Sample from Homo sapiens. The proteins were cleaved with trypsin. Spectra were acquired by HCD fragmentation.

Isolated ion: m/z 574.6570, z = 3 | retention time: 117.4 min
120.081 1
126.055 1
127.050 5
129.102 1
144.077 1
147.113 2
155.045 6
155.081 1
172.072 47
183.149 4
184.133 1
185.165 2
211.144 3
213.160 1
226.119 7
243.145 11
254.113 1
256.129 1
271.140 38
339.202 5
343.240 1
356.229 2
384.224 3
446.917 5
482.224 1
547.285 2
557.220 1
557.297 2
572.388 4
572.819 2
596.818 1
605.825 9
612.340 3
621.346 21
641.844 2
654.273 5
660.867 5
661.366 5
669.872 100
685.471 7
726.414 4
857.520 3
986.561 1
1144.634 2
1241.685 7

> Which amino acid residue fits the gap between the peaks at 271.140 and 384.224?
The two peaks differ by 113.084; this matches leucine or isoleucine (L/I), residue mass 113.084.

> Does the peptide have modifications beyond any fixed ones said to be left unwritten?
No modification to report.

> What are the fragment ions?
* 129.102 = y1-H2O
* 144.077 = a2
* 147.113 = y1
* 155.045 = b2-NH3
* 155.081 = internal-PG
* 172.072 = b2
* 183.149 = internal-LP-CO
* 185.165 = internal-VL-CO
* 211.144 = internal-LP
* 213.160 = internal-VL
* 243.145 = a3
* 254.113 = b3-NH3
* 256.129 = internal-PGT
* 271.140 = b3
* 343.240 = y6^2
* 356.229 = a4
* 384.224 = b4
* 482.224 = internal-PPGTE
* 557.220 = internal-PGTEGD
* 572.388 = y5
* 572.819 = y11^2
* 612.340 = y12-H2O^2
* 621.346 = y12^2
* 660.867 = y13-H2O^2
* 661.366 = y13-NH3^2
* 669.872 = y13^2
* 685.471 = y6
* 726.414 = y14^2
* 857.520 = y8
* 986.561 = y9
* 1144.634 = y11
* 1241.685 = y12

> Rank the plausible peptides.
GNVLPPGTEGDIGIRVK
Confidence in the match: 0.99

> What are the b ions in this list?
b2, b3 and b4.

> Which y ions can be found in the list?
y1, y5, y6, y8, y9, y11, y12, y13 and y14.

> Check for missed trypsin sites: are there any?
1 (after R15).

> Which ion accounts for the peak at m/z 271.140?
m/z 271.140 is identified as b3, representing the first 3 residues (GNV), charge 1+.